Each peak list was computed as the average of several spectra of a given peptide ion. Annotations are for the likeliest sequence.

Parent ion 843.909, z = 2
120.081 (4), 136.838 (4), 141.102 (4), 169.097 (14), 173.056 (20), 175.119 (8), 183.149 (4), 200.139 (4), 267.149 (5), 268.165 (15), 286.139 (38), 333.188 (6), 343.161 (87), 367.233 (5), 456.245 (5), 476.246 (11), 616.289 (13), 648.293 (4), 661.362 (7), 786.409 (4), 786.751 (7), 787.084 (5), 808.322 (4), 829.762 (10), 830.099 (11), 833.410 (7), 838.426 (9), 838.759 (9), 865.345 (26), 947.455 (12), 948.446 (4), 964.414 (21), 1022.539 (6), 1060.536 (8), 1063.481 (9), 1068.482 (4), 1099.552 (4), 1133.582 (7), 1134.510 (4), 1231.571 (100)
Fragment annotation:
  175.119 y1
  476.246 y4
  648.293 y6
  808.322 y7
  865.345 y8
  964.414 y9
  1063.481 y10
  1134.510 y11
  1231.571 y12
  616.289 y12(2+)
  173.056 b1
  286.139 b2
  343.161 b3
  456.245 b4
  141.102 int(PA-28)
  169.097 int(PA)
  268.165 int(GIP)
  367.233 int(PAVV)
Likeliest peptide: [Carbamyl]-ELGIPAVVGC[Carbamidomethyl]GDATER
Certainty: 99%
Modified residues: carbamylation on the N-terminus and carbamidomethylation on C10 | Calculated monoisotopic mass: 1685.8043 Da | Intensity explained: 74% | Taxon: Escherichia coli | Order not shown by the fragments: G11-D12, A13-E15

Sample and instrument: Taxonomy: Escherichia coli. The fragments were produced by HCD.